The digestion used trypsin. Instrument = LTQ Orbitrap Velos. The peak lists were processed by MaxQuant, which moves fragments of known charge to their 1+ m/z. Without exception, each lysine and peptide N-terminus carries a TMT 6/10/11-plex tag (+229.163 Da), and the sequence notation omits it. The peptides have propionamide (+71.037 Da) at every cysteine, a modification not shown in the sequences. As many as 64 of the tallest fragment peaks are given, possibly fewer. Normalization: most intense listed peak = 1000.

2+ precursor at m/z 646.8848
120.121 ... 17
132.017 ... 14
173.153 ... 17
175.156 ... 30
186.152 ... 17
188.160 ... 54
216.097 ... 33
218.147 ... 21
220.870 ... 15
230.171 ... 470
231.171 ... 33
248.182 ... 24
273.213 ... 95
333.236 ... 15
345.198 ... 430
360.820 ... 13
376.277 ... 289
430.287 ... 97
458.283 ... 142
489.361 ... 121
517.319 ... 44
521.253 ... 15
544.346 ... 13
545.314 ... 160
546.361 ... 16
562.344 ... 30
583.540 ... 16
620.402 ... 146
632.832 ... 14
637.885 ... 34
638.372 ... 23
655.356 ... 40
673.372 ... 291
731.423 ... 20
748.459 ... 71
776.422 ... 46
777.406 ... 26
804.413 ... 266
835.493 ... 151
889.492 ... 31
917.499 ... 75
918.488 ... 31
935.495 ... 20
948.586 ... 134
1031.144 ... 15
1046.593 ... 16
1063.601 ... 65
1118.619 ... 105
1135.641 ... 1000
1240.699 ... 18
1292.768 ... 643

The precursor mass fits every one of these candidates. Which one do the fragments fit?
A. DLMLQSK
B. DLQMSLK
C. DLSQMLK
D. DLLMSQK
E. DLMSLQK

The answer is C.

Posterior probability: 98%
Peak assignments:
- 216.097: internal-SQ
- 230.171: cleaved tag
- 345.198: b1
- 376.277: y1
- 430.287: a2
- 458.283: b2
- 489.361: y2
- 517.319: a3
- 545.314: b3
- 620.402: y3
- 637.885: precursor-H2O^2
- 638.372: precursor-NH3^2
- 655.356: b4-H2O
- 673.372: b4
- 748.459: y4
- 776.422: a5
- 804.413: b5
- 835.493: y5
- 917.499: b6
- 948.586: y6
- 1292.768: precursor